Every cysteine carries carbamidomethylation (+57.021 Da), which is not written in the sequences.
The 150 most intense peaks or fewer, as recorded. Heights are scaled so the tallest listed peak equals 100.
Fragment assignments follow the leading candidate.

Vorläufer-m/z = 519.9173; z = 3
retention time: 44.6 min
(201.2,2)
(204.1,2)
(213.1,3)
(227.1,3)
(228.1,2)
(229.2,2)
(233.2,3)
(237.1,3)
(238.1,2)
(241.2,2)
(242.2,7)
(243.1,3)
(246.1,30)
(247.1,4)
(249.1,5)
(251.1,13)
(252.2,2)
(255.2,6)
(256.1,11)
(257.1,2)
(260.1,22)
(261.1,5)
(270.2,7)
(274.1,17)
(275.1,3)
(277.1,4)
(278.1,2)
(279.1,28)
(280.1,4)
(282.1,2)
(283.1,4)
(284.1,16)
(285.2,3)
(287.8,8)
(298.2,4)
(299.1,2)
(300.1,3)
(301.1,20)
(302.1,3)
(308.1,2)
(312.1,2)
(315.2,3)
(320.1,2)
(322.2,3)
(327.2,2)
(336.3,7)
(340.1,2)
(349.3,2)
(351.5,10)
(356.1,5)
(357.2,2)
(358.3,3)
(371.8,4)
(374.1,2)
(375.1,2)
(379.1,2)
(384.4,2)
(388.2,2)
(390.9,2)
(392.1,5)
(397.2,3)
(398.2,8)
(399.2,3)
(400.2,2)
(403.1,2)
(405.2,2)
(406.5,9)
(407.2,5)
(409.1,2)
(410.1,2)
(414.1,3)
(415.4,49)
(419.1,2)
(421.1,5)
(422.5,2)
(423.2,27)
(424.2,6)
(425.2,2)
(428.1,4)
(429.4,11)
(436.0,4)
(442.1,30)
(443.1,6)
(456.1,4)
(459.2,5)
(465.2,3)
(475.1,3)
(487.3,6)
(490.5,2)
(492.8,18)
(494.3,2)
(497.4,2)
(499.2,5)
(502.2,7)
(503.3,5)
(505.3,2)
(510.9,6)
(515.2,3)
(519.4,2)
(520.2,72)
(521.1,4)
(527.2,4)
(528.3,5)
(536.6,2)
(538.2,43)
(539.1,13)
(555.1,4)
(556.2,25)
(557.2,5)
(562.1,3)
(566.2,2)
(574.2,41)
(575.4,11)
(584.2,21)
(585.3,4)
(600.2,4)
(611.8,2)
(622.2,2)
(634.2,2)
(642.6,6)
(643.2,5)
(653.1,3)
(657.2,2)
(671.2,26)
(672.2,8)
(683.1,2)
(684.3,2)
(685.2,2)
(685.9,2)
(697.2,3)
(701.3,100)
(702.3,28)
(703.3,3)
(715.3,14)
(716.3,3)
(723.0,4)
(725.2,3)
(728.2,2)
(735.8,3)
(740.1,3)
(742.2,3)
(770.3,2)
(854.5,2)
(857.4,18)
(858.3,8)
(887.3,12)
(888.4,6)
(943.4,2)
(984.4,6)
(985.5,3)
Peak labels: 246.1 a2, 256.1 b2-H2O, 260.1 y2, 274.1 b2, 374.1 a3, 423.2 y3, 424.2 y3 M+1, 429.4 b7++, 442.1 b4-NH3, 443.1 b4-NH3 M+1, 459.2 b4, 492.8 y7++, 538.2 y4, 539.1 y4 M+1, 556.2 b5-H2O, 574.2 b5, 671.2 b6, 672.2 b6 M+1, 701.3 y5, 702.3 y5 M+1, 857.4 b7, 858.3 b7 M+1, 887.3 y6, 888.4 y6 M+1, 984.4 y7, 985.5 y7 M+1
Best match: SWKGDPWYDYLK (prob. 99%)
Share of listed intensity explained: 45% | Organism: Bacillus subtilis | Measured neutral mass: 1556.730 Da | Order not shown by the fragments: S1-W2, K3-G4, L11-K12

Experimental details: This one is from Bacillus subtilis subsp. subtilis NCIB 3610 = ATCC 6051 = DSM 10. Experimental condition: strain: NCIB 3610; material: pellicle biofilm cells; time: 32 h. The digestion used trypsin. Fragmented using HCD. Fragment masses are of low resolution, good to about 0.5 m/z.